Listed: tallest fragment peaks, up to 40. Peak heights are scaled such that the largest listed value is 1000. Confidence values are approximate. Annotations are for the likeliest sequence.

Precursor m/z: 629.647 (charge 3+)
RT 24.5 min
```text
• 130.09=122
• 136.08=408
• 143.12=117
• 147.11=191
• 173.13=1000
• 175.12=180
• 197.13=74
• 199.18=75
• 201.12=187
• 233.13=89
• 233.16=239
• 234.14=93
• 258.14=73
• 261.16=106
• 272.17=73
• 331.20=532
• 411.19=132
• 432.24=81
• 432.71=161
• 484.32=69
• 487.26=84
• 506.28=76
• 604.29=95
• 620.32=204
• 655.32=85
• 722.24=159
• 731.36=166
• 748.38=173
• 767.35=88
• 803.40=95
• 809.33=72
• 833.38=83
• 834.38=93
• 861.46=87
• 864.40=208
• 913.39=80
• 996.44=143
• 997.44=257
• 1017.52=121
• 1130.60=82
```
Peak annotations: {"y1 +K": 147.11, "y2 +S": 234.14, "y3 +P": 331.20, "y4 +T": 432.24, "y6 +TS": 620.32, "y7 +Q": 748.38, "y8 +L": 861.46, "b2 +SI": 201.12, "b8": 913.39, "y1-NH3": 130.09, "y7-NH3": 731.36, "a2": 173.13}
Peptide call: SIQGM[Oxidation]HDQLLQTSTPSK
Probability: 0.99
Calculated mass: 1885.9204 Da
Explained intensity: 45%
Bonds covered: 9 of 16
Taxon: Phaeodactylum tricornutum
Order not fixed by the main ion series: S1-I2, Q3-Q8, T12-S13

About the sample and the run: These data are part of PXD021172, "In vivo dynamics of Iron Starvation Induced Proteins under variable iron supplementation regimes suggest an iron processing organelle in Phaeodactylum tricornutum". Source organism: Phaeodactylum tricornutum. The sample: material: cells. Digested with trypsin. The instrument was Q Exactive Plus.